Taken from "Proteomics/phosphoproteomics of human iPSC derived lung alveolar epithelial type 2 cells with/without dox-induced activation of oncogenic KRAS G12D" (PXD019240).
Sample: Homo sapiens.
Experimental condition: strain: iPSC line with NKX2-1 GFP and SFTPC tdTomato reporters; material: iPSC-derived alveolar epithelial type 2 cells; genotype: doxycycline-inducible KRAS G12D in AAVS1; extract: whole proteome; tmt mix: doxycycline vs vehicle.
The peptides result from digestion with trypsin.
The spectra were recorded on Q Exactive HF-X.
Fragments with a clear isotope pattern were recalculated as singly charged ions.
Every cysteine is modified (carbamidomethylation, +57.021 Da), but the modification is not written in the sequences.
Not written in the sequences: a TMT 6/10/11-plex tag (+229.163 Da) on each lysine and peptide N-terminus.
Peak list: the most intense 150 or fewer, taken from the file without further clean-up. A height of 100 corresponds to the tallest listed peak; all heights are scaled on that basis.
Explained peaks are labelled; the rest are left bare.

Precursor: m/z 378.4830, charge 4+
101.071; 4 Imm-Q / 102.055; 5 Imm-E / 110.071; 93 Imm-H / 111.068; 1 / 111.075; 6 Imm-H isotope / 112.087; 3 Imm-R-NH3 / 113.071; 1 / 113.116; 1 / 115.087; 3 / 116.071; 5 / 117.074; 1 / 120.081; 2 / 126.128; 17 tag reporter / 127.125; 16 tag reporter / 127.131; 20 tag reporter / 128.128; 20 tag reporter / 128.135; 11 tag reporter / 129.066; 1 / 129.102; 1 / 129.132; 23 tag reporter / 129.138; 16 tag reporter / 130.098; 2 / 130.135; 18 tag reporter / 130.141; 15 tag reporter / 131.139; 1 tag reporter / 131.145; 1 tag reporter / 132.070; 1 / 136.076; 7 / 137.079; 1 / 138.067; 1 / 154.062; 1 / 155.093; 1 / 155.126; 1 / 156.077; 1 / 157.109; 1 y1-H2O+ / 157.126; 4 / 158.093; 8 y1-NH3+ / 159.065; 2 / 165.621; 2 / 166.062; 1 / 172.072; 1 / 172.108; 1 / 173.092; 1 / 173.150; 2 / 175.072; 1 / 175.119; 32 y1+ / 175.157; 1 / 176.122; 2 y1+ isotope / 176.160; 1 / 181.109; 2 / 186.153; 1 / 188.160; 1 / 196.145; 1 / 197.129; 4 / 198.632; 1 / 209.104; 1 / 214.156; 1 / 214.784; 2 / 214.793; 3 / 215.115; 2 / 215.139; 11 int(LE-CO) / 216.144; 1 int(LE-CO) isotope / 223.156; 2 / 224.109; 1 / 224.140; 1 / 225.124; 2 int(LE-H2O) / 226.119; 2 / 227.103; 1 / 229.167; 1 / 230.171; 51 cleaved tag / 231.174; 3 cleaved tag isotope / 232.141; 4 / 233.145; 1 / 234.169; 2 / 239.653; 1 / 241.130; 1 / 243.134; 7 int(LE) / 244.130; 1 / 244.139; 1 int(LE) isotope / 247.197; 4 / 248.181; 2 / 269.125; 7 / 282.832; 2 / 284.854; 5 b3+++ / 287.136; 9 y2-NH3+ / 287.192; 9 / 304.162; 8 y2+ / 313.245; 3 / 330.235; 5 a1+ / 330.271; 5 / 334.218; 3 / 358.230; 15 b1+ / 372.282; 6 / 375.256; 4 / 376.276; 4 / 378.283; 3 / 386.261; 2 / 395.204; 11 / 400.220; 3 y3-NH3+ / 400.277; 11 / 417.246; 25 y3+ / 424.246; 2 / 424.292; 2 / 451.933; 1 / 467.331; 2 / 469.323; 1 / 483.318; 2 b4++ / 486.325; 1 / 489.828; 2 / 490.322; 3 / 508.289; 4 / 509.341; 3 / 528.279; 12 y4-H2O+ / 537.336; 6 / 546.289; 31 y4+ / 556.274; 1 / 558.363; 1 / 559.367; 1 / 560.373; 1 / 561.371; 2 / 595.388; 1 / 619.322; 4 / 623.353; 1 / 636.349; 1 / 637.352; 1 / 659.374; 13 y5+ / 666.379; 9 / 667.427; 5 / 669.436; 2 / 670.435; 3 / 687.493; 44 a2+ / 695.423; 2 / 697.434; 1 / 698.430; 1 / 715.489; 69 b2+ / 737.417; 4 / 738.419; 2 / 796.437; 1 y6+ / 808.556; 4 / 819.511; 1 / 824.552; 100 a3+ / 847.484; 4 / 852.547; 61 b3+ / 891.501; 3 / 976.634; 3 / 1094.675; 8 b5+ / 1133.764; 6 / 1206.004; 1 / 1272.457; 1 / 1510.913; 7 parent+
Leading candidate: QKHLEIER 99%
Calculated mass: 1509.9033 Da
Intensity explained: 76%
Cleavages seen: 7 of 7
Protein's organism: Homo sapiens